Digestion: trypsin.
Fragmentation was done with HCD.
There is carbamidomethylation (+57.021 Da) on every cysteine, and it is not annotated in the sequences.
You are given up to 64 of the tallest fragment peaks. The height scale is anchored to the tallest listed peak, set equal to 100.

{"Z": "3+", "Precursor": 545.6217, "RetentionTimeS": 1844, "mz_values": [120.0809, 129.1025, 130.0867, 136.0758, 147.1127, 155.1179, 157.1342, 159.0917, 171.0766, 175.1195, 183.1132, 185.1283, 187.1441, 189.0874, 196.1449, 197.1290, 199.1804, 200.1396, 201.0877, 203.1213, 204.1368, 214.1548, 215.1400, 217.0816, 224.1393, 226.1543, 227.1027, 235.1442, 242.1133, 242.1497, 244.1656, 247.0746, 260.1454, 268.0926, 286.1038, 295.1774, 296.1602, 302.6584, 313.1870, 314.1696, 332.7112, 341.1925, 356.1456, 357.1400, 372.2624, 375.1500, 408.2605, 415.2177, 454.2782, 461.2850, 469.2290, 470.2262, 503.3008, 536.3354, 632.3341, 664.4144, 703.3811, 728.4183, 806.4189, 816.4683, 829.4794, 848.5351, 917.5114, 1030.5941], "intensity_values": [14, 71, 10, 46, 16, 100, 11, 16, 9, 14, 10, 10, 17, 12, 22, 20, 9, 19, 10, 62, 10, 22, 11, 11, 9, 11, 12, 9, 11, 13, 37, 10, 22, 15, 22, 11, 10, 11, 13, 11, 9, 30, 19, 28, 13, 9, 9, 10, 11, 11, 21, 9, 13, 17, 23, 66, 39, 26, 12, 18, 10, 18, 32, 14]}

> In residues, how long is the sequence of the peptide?
A total of 15 residues.

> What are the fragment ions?
y1 at 147.1127; y2 at 244.1656; y3 at 372.2624; y4 at 503.3008; y6 at 703.3811; y7 at 816.4683; y8 at 917.5114; y9 at 1030.5941; y1-H2O at 129.1025; y1-NH3 at 130.0867; y2-H2O at 226.1543; a2 at 203.1213; internal IAE-H2O at 296.1602; internal IAE at 314.1696; internal DTSA at 375.1500; internal TIAE at 415.2177

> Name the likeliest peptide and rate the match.
* VMDTSALTIAEMKPK - 0.99